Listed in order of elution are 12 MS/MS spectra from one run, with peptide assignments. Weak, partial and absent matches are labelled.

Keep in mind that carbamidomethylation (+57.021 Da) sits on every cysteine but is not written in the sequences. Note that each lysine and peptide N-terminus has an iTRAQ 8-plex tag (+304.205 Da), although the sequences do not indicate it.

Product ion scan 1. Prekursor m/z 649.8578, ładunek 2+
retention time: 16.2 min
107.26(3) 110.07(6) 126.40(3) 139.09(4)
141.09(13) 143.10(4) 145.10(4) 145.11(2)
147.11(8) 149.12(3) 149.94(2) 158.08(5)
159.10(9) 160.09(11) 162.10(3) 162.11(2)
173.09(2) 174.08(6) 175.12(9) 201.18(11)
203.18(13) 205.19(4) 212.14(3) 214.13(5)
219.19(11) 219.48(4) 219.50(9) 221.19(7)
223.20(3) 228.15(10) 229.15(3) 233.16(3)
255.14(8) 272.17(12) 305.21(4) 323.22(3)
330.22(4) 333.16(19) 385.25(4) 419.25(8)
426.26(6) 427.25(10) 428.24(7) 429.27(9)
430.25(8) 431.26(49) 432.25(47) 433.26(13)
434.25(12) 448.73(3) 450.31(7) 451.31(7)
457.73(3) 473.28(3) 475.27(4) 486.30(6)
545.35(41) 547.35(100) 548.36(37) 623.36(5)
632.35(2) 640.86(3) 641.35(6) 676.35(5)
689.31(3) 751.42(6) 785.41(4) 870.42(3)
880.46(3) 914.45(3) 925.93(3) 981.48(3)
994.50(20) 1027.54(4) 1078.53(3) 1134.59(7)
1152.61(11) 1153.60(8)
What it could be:
  NPGDPEIPR [0.55]
Fragment ions: y2 at 272.17 | y1 at 175.12 | y2-NH3 at 255.14 | precursor-NH3++ at 641.35 | y3 at 385.25 | b7 at 1027.54 | b5 at 785.41 | y8 at 880.46 | b6 at 914.45

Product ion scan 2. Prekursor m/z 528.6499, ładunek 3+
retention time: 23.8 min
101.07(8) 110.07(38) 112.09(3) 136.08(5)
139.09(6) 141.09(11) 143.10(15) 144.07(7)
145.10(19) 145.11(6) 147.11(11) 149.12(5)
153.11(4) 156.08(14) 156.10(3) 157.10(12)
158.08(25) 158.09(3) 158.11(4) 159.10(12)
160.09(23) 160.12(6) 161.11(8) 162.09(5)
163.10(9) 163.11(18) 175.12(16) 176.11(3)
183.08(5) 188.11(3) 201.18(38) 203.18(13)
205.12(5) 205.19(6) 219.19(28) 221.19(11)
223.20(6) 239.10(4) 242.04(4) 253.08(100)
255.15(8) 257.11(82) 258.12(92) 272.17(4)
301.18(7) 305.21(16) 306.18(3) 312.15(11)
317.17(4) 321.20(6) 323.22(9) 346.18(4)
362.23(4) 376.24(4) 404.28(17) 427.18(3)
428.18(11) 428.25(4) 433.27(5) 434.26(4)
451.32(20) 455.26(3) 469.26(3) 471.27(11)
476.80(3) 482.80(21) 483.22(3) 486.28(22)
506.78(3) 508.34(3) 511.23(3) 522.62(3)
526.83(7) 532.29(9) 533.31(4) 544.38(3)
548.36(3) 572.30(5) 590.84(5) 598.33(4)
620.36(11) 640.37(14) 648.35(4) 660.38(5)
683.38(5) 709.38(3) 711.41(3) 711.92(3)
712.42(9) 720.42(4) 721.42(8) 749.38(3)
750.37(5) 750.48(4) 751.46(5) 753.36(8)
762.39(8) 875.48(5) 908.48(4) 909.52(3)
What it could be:
  VTDKPYPR [0.70]
Fragment ions: y5++ at 482.80 | b1 at 404.28 | y1 at 175.12 | b3 at 620.36 | y4 at 532.29 | y2-NH3 at 255.15 | b4++ at 526.83 | immonium Y at 136.08 | y7++ at 590.84 | y2 at 272.17 | immonium R-NH3 at 112.09 | y1-NH3 at 158.09

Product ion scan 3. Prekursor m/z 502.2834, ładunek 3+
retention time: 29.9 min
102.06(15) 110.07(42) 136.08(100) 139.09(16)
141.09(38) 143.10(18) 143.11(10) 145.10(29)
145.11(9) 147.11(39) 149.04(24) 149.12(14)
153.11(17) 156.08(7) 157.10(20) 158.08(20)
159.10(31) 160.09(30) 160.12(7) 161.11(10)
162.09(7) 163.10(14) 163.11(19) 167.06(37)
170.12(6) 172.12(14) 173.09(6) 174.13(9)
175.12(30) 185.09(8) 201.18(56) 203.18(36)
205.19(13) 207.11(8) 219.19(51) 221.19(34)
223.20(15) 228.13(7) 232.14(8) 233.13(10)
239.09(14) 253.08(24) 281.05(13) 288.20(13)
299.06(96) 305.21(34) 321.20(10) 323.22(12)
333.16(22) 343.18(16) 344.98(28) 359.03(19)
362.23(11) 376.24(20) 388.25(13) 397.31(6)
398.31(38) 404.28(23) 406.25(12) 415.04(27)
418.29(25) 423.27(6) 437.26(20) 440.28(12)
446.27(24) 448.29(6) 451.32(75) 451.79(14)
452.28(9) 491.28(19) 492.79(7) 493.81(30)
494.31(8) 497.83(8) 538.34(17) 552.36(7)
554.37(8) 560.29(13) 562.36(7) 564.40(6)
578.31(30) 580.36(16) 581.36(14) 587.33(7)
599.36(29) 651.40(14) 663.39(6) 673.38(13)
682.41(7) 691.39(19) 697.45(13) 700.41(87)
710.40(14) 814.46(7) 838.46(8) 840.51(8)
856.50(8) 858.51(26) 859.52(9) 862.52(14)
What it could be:
  ADSIYAEK [0.95]
Fragment ions: immonium Y at 136.08 | y1 at 451.32 | b3 at 578.31 | b4 at 691.39 | b2 at 491.28 | y2 at 580.36 | immonium E at 102.06 | y3 at 651.40 | b3-H2O at 560.29 | b4-H2O at 673.38 | y4 at 814.46 | a4 at 663.39

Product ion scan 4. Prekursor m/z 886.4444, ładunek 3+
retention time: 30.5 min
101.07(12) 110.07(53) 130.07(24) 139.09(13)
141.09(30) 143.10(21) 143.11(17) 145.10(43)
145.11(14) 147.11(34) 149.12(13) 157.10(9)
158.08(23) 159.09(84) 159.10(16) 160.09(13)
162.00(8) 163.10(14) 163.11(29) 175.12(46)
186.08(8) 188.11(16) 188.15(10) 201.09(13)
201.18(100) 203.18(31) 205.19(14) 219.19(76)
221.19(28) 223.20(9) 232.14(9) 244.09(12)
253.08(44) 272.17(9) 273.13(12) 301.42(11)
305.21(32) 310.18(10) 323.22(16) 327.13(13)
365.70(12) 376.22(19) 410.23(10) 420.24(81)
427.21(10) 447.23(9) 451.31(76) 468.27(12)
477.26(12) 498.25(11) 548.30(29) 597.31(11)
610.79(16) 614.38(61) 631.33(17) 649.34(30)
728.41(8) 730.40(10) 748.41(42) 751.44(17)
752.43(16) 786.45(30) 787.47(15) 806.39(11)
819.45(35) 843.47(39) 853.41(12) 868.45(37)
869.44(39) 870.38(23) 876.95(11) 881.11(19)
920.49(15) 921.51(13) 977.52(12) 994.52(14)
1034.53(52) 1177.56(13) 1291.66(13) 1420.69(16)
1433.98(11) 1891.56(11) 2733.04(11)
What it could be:
  DQTVATGGWAEQDNEHYK [0.99]
Fragment ions: immonium W at 159.09 | b1 at 420.24 | y1 at 451.31 | y2 at 614.38 | immonium H at 110.07 | b8 at 1034.53 | b4 at 748.41 | b5 at 819.45 | tag ion at 305.21 | b3 at 649.34 | b2 at 548.30 | y3++ at 376.22 | y3 at 751.44 | b3-H2O at 631.33 | y7-NH3++ at 610.79 | b11 at 1420.69 | b6 at 920.49 | y5 at 994.52 | b10 at 1291.66 | b7 at 977.52 | b4-H2O at 730.40

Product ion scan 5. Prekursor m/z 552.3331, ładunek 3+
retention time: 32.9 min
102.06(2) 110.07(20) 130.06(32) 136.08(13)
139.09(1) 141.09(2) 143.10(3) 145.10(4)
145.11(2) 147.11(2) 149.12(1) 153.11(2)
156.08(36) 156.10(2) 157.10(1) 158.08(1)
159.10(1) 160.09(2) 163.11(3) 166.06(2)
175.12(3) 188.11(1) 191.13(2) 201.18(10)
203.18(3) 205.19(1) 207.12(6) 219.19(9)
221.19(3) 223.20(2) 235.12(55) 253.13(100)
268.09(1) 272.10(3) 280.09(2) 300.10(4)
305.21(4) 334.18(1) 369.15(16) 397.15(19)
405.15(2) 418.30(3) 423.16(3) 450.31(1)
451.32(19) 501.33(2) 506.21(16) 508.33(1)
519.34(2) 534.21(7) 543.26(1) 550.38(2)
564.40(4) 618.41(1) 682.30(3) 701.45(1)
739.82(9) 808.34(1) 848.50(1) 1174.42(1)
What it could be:
  LTVTEEQVK [0.85]
Fragment ions: y1 at 451.32 | tag ion at 305.21 | b1 at 418.30 | immonium E at 102.06 | y2 at 550.38 | b2 at 519.34 | b2-H2O at 501.33 | b3 at 618.41 | b4-H2O at 701.45 | b5 at 848.50

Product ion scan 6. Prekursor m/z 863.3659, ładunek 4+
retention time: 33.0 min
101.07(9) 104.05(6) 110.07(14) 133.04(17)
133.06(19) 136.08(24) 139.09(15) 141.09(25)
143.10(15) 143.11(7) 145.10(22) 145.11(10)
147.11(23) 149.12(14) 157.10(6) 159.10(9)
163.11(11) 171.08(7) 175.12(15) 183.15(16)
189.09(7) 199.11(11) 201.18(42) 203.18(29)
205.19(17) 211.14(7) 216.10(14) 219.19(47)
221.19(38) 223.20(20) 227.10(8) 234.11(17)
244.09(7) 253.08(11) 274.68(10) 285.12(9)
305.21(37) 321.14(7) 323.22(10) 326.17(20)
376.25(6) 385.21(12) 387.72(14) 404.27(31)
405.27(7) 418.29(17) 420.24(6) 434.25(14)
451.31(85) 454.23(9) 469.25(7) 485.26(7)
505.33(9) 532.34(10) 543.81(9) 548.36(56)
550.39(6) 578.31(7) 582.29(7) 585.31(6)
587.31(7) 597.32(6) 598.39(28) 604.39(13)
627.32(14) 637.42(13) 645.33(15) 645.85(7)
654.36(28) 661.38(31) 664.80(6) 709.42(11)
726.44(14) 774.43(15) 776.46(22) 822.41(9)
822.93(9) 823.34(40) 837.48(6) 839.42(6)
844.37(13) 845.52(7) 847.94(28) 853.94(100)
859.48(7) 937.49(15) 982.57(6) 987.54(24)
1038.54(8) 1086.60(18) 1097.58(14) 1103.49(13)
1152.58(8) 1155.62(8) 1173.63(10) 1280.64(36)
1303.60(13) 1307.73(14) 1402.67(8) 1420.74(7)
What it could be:
  EYSCPDGNTCCSVGGGEYGCCPMPK [0.85]
Fragment ions: y1 at 451.31 | y2 at 548.36 | tag ion at 305.21 | immonium Y at 136.08 | y4 at 776.46 | immonium C(cam) at 133.04 | b1 at 434.25 | b4 at 844.37 | y2++ at 274.68 | b2 at 597.32 | immonium M at 104.05

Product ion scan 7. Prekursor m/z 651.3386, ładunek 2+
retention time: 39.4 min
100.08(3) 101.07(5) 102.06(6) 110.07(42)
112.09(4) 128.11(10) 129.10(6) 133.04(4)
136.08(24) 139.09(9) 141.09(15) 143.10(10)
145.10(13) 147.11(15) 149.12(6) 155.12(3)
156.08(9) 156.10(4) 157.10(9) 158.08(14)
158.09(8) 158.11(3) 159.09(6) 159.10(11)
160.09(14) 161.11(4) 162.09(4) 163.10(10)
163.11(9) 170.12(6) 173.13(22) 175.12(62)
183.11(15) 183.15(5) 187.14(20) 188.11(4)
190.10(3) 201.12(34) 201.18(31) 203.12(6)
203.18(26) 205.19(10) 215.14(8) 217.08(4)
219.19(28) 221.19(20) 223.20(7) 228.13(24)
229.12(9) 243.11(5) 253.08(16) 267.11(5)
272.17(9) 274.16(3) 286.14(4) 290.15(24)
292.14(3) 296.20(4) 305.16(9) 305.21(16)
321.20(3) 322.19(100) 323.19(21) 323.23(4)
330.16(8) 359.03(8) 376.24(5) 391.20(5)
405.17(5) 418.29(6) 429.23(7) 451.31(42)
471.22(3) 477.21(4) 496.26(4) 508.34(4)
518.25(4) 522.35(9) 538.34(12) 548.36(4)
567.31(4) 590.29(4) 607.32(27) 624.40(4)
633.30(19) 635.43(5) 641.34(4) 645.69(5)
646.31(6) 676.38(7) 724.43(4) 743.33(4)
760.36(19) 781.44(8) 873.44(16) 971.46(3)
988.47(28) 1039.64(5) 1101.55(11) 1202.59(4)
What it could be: not identified

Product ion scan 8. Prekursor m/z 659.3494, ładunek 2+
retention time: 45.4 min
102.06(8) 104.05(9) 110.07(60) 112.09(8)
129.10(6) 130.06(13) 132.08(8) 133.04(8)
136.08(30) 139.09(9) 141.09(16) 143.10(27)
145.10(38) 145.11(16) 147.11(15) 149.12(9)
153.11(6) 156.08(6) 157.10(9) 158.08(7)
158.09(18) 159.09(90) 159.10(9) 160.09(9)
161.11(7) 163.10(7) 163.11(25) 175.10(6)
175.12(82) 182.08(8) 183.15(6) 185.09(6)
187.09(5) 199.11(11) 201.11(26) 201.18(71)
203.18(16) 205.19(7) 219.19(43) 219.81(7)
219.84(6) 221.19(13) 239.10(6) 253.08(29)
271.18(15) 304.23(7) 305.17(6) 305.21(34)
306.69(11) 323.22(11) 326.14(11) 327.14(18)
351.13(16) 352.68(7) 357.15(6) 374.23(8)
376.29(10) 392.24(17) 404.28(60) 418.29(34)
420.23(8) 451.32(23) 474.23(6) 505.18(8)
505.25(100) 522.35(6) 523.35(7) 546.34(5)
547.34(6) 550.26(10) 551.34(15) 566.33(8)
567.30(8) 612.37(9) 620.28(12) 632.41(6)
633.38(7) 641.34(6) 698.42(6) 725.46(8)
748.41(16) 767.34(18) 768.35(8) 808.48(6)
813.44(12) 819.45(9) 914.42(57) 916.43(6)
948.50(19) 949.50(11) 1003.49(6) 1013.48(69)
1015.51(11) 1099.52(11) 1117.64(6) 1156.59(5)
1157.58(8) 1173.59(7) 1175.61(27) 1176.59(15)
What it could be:
  VFFDGCLR [0.55]
Fragment ions: y4 at 505.25 | y1 at 175.12 | b1 at 404.28 | y7 at 914.42 | y6 at 767.34 | y1-NH3 at 158.09 | y2-NH3 at 271.18 | b2 at 551.34 | b4 at 813.44 | y5 at 620.28 | a1 at 376.29 | immonium C(cam) at 133.04 | immonium R-NH3 at 112.09 | a2 at 523.35 | b3 at 698.42

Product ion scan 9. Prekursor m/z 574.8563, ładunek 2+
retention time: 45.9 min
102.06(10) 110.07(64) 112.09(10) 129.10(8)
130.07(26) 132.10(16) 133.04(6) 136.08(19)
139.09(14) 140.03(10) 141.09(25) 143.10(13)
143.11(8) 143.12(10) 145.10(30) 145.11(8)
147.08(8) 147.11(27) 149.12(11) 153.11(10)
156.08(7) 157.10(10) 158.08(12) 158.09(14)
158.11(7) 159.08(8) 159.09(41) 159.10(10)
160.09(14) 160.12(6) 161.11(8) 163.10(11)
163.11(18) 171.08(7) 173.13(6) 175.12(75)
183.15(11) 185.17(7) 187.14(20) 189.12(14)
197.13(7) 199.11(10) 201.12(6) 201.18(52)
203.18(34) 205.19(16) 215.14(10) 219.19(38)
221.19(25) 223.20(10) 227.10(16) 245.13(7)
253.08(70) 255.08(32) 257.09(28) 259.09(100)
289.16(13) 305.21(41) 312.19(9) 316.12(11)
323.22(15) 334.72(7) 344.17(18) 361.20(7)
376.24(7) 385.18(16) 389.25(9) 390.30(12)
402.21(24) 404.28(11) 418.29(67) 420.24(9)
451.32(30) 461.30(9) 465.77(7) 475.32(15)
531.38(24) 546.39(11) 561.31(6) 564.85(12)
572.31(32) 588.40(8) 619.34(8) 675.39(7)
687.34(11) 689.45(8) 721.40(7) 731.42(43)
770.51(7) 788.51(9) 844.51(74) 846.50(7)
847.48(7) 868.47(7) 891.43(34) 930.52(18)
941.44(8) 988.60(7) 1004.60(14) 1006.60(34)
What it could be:
  LGITVWR [0.80]
Fragment ions: y1 at 175.12 | b1 at 418.29 | y6 at 731.42 | immonium W at 159.09 | y2-NH3 at 344.17 | b2 at 475.32 | y1-NH3 at 158.09 | a1 at 390.30 | immonium R-NH3 at 112.09 | b4 at 689.45 | b3 at 588.40 | y2 at 361.20 | b5-H2O at 770.51 | y4 at 561.31

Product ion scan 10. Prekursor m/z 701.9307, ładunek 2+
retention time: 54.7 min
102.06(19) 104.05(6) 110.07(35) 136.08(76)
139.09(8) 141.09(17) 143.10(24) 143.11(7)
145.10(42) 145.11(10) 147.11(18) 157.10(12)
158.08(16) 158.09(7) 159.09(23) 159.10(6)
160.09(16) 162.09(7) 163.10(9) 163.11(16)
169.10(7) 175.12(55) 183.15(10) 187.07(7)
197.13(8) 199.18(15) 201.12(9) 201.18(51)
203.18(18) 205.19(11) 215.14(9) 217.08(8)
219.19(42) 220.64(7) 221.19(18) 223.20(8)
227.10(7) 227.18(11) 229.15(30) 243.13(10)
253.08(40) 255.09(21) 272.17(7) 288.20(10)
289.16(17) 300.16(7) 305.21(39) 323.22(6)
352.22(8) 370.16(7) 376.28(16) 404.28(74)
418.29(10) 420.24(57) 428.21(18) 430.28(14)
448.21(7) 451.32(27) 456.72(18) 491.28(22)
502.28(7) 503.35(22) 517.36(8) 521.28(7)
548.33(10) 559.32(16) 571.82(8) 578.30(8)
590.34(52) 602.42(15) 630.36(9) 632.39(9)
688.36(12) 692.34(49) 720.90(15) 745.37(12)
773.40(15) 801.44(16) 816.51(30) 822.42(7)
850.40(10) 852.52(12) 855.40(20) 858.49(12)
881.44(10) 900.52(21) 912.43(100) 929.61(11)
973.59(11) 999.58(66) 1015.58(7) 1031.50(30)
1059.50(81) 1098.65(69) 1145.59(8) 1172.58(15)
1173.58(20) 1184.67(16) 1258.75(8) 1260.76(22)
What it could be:
  VVVLEELAAR [0.95]
Fragment ions: b1 at 404.28 | y9 at 999.58 | y1 at 175.12 | b2 at 503.35 | y8 at 900.52 | immonium E at 102.06 | y7 at 801.44 | y5 at 559.32 | a1 at 376.28 | b3 at 602.42 | y4 at 430.28 | y6 at 688.36 | b6 at 973.59 | y1-NH3 at 158.09

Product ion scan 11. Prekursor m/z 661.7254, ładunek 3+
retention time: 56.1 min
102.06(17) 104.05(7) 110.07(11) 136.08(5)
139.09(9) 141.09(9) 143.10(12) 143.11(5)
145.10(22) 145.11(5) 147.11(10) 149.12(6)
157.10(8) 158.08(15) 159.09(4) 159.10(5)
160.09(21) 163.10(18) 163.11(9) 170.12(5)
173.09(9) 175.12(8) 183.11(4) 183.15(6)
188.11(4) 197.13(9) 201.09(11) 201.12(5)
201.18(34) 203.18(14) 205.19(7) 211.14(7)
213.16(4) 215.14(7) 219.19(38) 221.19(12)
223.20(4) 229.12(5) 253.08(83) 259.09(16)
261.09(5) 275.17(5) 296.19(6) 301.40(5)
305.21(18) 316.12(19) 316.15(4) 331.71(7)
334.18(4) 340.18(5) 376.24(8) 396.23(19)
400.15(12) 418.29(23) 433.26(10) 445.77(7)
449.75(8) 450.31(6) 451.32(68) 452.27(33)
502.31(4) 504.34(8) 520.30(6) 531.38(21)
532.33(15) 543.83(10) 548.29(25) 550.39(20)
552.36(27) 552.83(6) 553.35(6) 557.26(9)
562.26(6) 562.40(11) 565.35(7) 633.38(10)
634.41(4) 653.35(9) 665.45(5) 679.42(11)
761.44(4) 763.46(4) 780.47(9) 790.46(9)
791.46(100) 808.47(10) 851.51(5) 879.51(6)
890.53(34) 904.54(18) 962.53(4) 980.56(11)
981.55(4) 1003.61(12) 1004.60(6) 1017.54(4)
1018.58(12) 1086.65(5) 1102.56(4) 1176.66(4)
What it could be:
  LLMEVLTAEEVK [0.99]
Fragment ions: b4 at 791.46 | y1 at 451.32 | b5 at 890.53 | b1 at 418.29 | b2 at 531.38 | y2 at 550.39 | tag ion at 305.21 | immonium E at 102.06 | b6 at 1003.61 | y3 at 679.42 | y6 at 980.56 | y4 at 808.47 | y4-H2O at 790.46 | immonium M at 104.05 | y5 at 879.51 | b7-H2O at 1086.65 | a4 at 763.46 | y6-H2O at 962.53

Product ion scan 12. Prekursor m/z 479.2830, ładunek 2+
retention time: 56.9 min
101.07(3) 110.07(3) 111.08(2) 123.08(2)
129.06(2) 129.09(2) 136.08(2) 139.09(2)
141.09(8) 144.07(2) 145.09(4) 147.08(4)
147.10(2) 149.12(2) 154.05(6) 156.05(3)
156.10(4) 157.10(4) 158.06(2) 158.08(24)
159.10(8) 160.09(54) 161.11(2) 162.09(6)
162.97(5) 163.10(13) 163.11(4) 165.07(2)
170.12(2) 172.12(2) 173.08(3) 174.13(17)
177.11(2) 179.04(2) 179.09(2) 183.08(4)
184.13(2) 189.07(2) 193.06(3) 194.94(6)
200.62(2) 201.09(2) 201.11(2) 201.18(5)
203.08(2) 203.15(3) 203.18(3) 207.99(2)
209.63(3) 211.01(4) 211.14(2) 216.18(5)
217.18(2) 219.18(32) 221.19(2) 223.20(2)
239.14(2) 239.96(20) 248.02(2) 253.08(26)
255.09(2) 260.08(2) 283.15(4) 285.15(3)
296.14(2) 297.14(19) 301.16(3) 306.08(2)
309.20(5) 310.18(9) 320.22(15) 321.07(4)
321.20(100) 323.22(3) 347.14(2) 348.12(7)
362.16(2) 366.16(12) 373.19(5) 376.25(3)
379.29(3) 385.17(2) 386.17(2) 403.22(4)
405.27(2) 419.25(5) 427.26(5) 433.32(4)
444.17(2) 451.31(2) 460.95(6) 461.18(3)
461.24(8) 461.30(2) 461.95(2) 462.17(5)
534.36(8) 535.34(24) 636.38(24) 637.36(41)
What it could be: not identified

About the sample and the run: Sample origin: Penaeus vannamei. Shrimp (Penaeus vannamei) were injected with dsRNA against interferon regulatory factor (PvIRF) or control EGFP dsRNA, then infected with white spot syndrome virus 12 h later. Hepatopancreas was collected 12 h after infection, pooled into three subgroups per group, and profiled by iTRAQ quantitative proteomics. Sample conditions: material: hepatopancreas; treatment: white spot syndrome virus infection; time: 12 h post infection. Peptides were produced with trypsin as the protease. These spectra were measured on Q Exactive HF.